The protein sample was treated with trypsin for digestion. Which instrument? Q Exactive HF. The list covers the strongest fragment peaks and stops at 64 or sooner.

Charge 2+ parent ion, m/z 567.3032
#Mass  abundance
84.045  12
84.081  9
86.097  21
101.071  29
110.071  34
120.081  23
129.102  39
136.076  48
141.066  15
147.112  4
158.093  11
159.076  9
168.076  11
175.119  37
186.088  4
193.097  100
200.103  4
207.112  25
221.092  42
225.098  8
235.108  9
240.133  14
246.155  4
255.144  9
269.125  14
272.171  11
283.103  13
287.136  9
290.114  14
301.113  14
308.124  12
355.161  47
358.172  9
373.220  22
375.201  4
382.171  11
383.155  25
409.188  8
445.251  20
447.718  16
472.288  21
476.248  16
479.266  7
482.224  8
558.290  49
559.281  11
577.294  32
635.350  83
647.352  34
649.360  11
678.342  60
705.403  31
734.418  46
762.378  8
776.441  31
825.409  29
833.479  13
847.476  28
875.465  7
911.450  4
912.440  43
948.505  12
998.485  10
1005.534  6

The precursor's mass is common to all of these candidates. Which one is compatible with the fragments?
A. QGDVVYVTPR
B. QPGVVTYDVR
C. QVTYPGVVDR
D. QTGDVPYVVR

A

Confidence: 0.99
Peak assignments:
175.12: y1
272.17: y2
373.22: y3
472.29: y4
635.35: y5
734.42: y6
833.48: y7
948.51: y8
1005.53: y9
186.09: b2
301.11: b3
255.14: y2-NH3
168.08: b2-H2O
283.10: b3-H2O
382.17: b4-H2O
383.16: b4-NH3
482.22: b5-NH3
101.07: a1
158.09: a2
558.29: prec-H2O++
84.05: immonium Q-NH3
136.08: immonium Y
Likely interfering peptide: GYSFTTTAER (2+, m/z 566.77): b2 221.09, b3 308.12, y3 375.20, y4 476.25, y5 577.29, y6 678.34, y7 825.41, y8 912.44